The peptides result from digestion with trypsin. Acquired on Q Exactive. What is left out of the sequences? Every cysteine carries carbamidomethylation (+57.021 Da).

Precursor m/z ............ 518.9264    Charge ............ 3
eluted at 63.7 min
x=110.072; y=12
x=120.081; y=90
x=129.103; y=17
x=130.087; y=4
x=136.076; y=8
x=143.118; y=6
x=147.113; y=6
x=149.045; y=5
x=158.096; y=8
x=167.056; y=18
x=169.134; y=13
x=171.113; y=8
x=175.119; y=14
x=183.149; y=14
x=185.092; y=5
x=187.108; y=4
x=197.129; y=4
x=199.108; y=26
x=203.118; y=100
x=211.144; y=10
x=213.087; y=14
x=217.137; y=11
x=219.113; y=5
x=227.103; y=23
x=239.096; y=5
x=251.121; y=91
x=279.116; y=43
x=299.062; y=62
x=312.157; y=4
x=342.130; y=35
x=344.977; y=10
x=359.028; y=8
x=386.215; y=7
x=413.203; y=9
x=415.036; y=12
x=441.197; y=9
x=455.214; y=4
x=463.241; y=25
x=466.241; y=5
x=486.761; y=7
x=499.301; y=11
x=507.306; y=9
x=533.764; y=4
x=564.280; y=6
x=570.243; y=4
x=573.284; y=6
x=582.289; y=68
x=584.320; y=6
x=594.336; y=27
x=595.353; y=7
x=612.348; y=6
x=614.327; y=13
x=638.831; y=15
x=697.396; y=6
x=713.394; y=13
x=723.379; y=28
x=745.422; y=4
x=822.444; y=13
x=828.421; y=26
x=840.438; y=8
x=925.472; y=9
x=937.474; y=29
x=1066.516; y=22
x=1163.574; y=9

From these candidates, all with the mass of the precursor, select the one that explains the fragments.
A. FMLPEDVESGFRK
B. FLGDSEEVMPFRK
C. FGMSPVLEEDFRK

A - FMLPEDVESGFRK.

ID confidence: 99%
Interpreted peaks:
imm(F) 120.081
y(1)-18 129.103
y(1)-17 130.087
y(1) 147.113
LP-28 internal 183.149
PE-28 internal 199.108
LP internal 211.144
PE internal 227.103
a(2) 251.121
b(2) 279.116
PED internal 342.130
PEDV internal 441.197
LPED internal 455.214
y(4) 507.306
y(9)^2 533.764
PEDVE internal 570.243
y(10)-18^2 573.284
y(10)^2 582.289
y(5) 594.336
y(11)^2 638.831
y(6) 723.379
y(7) 822.444
y(8) 937.474
y(9) 1066.516
y(10) 1163.574